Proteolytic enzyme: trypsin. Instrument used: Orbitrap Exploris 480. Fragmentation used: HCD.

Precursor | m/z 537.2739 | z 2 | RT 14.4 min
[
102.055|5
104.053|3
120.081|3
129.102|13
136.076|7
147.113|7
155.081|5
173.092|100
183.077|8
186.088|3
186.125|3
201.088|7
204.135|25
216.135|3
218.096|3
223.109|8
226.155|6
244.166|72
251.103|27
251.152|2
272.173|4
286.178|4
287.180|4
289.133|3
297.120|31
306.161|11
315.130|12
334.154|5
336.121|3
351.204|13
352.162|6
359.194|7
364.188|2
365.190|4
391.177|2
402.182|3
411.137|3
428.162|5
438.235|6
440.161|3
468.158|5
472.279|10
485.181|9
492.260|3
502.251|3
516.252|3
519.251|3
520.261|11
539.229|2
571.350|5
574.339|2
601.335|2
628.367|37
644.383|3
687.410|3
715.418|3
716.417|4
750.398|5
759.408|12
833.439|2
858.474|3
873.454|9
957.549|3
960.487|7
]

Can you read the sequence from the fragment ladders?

Neutral precursor mass: 1072.533 Da, from m/z 537.2739 at charge 2+.

y series read C-terminus first; origin at water plus a proton (19.018):
y1 147.113: +128.095 = K
y2 244.166: +97.053 = P
y3 359.194: +115.028 = D
y4 472.279: +113.085 = L/I
y5 571.350: +99.071 = V
y6 628.367: +57.017 = G
y7 759.408: +131.041 = M
y8 873.454: +114.046 = N
Remaining mass between the last y ion and MH+: 200.09 = possibly A + E

Reading the b ions from the N-terminus, with a proton (1.007) as the start:
b2 201.088: +200.081 = possibly A + E, or C + P
b3 315.130: +114.042 = N

Together the steps give {200.081}NMGVLDPK, with each open stretch written as its mass. Read L as L or I.

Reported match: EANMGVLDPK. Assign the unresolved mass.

Gap 200.081 -> EA (200.080)
Calculated mass 1072.522 Da; observed 1072.533 Da.

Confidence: probable
Marked peaks: a1 = 102.055, imm. M = 104.053, y1-H2O = 129.102, y1 = 147.113, a2 = 173.092, b2-H2O = 183.077, AN internal = 186.088, b2 = 201.088, y2-H2O = 226.155, y2 = 244.166, y5++ = 286.178, b3-H2O = 297.120, b3 = 315.130, y3 = 359.194, NMGV internal = 402.182, b4-H2O = 428.162, y4 = 472.279, b5-H2O = 485.181, y5 = 571.350, y6 = 628.367, y7 = 759.408, y8 = 873.454